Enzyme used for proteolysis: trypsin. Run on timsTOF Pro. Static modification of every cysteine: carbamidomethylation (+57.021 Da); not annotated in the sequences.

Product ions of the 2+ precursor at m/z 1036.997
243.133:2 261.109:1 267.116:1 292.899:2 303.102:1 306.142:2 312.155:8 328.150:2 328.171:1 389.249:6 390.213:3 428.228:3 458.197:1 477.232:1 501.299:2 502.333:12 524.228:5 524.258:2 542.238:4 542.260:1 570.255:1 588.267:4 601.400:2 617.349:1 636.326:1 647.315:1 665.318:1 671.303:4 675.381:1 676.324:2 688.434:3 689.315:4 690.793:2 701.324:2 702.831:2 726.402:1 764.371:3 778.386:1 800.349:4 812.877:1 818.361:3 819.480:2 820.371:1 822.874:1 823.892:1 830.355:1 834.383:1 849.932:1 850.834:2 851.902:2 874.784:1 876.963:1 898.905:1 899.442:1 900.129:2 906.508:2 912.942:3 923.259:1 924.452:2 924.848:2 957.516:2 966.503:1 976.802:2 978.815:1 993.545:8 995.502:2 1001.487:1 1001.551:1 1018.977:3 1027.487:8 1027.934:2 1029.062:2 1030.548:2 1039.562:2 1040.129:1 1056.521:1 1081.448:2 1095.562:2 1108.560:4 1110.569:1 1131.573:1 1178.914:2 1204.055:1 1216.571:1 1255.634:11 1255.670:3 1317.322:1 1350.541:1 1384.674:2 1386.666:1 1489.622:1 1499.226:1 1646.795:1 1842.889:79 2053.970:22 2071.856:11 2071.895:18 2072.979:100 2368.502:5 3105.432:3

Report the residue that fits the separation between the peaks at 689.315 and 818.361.
A gap of 129.046 fits glutamate (E), residue mass 129.043.

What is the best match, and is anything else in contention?
ETPVDFEFDSSMSVLTLR [99%]

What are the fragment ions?
| m/z | ion |
|---|---|
| 389.249 | y3 |
| 502.333 | y4 |
| 601.400 | y5 |
| 688.434 | y6 |
| 819.480 | y7 |
| 906.508 | y8 |
| 993.545 | y9 |
| 1108.560 | y10 |
| 1255.634 | y11 |
| 1384.674 | y12 |
| 1646.795 | y14 |
| 823.892 | y14^2+ |
| 1842.889 | y16 |
| 328.150 | b3 |
| 542.238 | b5 |
| 689.315 | b6 |
| 818.361 | b7 |
| 912.942 | y16-18^2+ |
| 524.228 | b5-18 |
| 671.303 | b6-18 |
| 800.349 | b7-18 |
| 2072.979 | parent |
| 312.155 | internal PVD |
| 588.267 | internal PVDFE |

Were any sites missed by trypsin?
Count: 0.

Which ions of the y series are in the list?
y3, y4, y5, y6, y7, y8, y9, y10, y11, y12, y14 and y16.

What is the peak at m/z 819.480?
m/z 819.480 = y7; the last 7 residues (MSVLTLR), charge 1+.